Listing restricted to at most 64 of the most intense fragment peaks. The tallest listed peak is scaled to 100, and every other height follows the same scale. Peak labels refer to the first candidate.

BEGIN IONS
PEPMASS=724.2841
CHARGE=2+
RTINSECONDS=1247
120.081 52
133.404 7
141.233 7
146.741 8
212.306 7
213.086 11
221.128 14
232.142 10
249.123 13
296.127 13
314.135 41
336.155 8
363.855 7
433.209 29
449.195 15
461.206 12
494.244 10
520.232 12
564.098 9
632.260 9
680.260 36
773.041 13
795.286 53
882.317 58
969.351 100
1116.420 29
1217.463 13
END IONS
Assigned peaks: 232.14 y2 +GR; 449.20 y4 +GC[Carbamidomethyl]; 520.23 y5 +A; 680.26 y6 +C[Carbamidomethyl]; 795.29 y7 +N[Deamidated]; 882.32 y8 +S; 969.35 y9 +S; 1116.42 y10 +F; 1217.46 y11 +T; 213.09 b2-H2O; 314.14 b3-H2O; 461.21 b4-H2O; 221.13 int TF-CO; 249.12 int TF; 336.16 int TFS; 120.08 immonium F
Candidate sequences:
  ETTFSSN[Deamidated]C[Carbamidomethyl]AGC[Carbamidomethyl]GR (confidence 0.99)
Modified residues: deamidation on N7, carbamidomethylation on C8 and carbamidomethylation on C11 | Calculated mass: 1446.5504 Da | Precursor mass error: +2.3 ppm | Intensity explained: 80% | Cleavages seen: 9 of 12 | Neutral mass: 1446.554 Da | Order taken from the database: E1-T2, G10-C11, G12-R13

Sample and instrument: Species: Homo sapiens. For digestion, trypsin was used. Fragmentation | HCD.